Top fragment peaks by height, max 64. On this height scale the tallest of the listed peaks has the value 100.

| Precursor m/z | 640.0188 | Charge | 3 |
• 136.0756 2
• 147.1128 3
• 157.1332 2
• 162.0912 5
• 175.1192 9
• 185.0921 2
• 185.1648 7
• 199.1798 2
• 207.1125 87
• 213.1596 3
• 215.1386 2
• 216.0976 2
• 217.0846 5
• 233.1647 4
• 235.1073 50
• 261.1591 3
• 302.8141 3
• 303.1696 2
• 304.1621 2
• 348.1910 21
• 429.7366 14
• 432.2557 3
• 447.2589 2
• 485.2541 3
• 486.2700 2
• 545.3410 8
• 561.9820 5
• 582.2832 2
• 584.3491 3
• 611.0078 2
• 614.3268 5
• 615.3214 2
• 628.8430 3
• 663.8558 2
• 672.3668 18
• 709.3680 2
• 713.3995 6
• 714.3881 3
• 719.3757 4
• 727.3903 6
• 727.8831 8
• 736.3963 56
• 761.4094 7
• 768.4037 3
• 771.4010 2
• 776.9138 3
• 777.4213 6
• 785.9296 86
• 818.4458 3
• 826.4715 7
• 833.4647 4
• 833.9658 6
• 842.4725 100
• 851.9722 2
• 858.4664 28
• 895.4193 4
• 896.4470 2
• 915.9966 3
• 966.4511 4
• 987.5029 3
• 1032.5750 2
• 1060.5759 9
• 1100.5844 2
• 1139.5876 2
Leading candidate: SFLVQSRLEPSELKER
ID confidence: secure
Modified residues: none; Theoretical neutral mass: 1917.0320 Da; Bond coverage: 13 of 15; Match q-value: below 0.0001; From protein: Serine/arginine repetitive matrix protein 2 (Srrm2, Q8BTI8); Position in protein: 1117-1132; Protein's organism: Mus musculus; Stretches of unproven order: S6-R7, S11-E12
Fragment assignments: 842.47: y14²⁺, 207.11: a2, 785.93: y13²⁺, 736.40: y12²⁺, 235.11: b2, 858.47: y7, 348.19: b3, 672.37: y11²⁺, 429.74: y7²⁺, 175.12: y1, 1060.58: b9, 727.88: y12-NH3²⁺, 545.34: y4, 185.16: internal LV-CO, 761.41: y6, 833.97: y14-NH3²⁺, 777.42: y13-NH3²⁺, 727.39: y12-H2O²⁺, 561.98: y14³⁺, 614.33: b11-NH3²⁺, 833.46: y14-H2O²⁺, 233.16: internal FL-CO, 916.00: y15²⁺, 432.26: y3, 987.50: y8, 261.16: internal FL, 213.16: internal LV, 818.45: b7, 485.25: y8-H2O²⁺, 304.16: y2, 611.01: y15³⁺, 447.26: b4, 216.10: internal QS, 185.09: internal PS, 1100.58: y9, 1032.58: a9, 663.86: y11-NH3²⁺

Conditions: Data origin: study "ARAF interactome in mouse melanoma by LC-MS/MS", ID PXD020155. Source organism: Mus musculus. Sample conditions: strain: NRAS-mutated mouse melanoma cells; material: cultured melanoma cells; medium: HAM F-12 with 10% fetal bovine serum; extract: anti-ARAF immunoprecipitation, on-bead tryptic digest. Proteolysis was carried out with trypsin. Setup: Q Exactive HF-X, HCD.